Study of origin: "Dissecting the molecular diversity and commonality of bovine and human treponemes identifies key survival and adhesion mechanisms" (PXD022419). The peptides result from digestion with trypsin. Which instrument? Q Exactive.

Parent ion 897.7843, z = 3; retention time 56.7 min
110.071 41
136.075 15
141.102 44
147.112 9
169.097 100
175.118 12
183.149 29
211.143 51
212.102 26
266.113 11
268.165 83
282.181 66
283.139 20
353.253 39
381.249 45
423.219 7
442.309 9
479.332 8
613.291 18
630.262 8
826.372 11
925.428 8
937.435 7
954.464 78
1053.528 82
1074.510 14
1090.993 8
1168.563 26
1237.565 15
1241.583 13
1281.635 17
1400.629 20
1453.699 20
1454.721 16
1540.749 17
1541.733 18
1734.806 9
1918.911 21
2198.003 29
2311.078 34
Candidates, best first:
* LPAVIYDNAGHSTAIDVPYRDFEK, probability 90%
Modifications: none | Matched intensity: 78%
Peak assignments: y_1+ 147.112, y_3+ 423.219, y_7+ 954.464, y_8+ 1053.528, y_9+ 1168.563, y_10+ 1281.635, y_12+ 1453.699, y_13+ 1540.749, y_15+ 1734.806, y_19+ 2198.003, y_20+ 2311.078, b_2+ 211.143, b_3+ 282.181, b_4+ 381.249, y_7-NH3+ 937.435, y_19-NH3++ 1090.993, a_2+ 183.149, a_4+ 353.253, internal PA-CO 141.102, internal PA 169.097, internal PAV 268.165, Imm-H 110.071, Imm-Y 136.075